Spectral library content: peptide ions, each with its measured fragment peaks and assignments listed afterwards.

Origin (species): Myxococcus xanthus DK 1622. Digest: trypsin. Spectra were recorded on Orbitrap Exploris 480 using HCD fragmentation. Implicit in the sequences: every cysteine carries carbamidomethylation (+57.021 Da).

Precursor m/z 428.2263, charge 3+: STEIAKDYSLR
653.326[999] y5,
538.792[806] y9-H2O 2+,
852.459[737] y7,
547.796[712] y9 2+,
483.274[569] y8 2+,
538.300[551] y4,
359.029[505],
781.420[432] y6,
391.214[372] y6 2+,
375.236[340] y3,
341.019[338],
587.415[285],
528.288[268],
422.227[262] precursor-H2O 3+,
599.326[247],
598.318[222] y10 2+,
418.759[199],
457.251[196],
474.332[194],
300.119[173] b3-H2O,
539.782[168],
250.103[164],
603.312[150],
600.338[149],
267.109[145],
421.910[140],
432.246[140],
473.325[138],
363.244[137],
586.408[137],
671.386[128],
628.383[124],
598.828[119],
333.194[116],
741.468[115],
578.331[110],
560.306[99],
419.745[97],
548.807[95],
386.217[90],
353.684[89],
363.187[86],
616.369[84],
272.172[84],
382.704[84] y6-NH3 2+,
965.555[82],
529.299[80],
569.296[76],
476.749[75],
288.204[74] y2,
472.329[72],
521.281[71],
659.377[67],
272.125[65],
396.705[64],
545.338[63],
602.357[62],
416.219[61],
725.373[61],
362.740[61],
513.299[60],
549.319[60],
359.243[60],
686.393[60]
Match probability: 0.99